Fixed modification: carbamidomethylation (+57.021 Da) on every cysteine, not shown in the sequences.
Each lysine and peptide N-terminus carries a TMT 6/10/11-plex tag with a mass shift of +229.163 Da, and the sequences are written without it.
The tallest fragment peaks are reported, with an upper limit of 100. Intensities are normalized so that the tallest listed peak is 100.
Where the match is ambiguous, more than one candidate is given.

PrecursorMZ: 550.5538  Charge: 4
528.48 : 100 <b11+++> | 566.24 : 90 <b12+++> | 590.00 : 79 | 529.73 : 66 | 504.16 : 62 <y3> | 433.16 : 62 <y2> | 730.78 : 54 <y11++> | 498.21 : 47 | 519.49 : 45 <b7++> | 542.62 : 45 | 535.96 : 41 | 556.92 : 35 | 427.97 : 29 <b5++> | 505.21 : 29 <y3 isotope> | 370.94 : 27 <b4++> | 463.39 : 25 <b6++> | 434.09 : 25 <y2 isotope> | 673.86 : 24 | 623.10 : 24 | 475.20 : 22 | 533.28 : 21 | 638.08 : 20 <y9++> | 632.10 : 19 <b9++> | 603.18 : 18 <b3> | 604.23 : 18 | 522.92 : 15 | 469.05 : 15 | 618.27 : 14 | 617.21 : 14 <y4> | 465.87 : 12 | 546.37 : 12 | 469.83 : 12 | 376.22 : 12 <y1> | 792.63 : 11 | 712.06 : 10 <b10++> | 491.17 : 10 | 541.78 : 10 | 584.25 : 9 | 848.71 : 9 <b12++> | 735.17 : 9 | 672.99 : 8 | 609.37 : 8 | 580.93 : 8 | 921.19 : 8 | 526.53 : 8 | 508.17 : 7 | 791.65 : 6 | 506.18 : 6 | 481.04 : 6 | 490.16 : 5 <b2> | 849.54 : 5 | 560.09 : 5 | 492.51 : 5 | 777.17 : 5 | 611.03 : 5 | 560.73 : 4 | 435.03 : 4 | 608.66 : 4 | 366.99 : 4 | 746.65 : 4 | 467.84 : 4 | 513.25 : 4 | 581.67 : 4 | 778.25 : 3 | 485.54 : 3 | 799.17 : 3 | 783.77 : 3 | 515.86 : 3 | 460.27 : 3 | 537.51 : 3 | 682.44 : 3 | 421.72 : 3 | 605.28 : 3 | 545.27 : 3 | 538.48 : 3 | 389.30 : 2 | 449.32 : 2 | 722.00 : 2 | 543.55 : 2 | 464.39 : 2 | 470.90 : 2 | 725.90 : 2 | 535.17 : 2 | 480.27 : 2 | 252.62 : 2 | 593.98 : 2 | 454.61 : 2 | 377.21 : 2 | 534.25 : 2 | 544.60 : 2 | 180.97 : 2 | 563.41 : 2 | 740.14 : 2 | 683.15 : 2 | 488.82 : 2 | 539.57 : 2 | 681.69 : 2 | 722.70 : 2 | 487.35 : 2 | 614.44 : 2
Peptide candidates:
- FIIHNALSHCCLAGK, high
Mods: only the fixed ones
Mass error: +0.1 ppm
Share of listed intensity explained: 46%
Protein match: Calmodulin-regulated spectrin-associated protein 3 (Camsap3, Q80VC9)
Protein positions: 1126-1140
Organism: Mus musculus
Measured neutral mass: 2198.186 Da
Order not fixed by the main ion series: F1-I2, S8-H9

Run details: Source organism: Mus musculus. Protease: trypsin. Dissociation method: CID. Expect fragment mass errors of up to 0.5 m/z.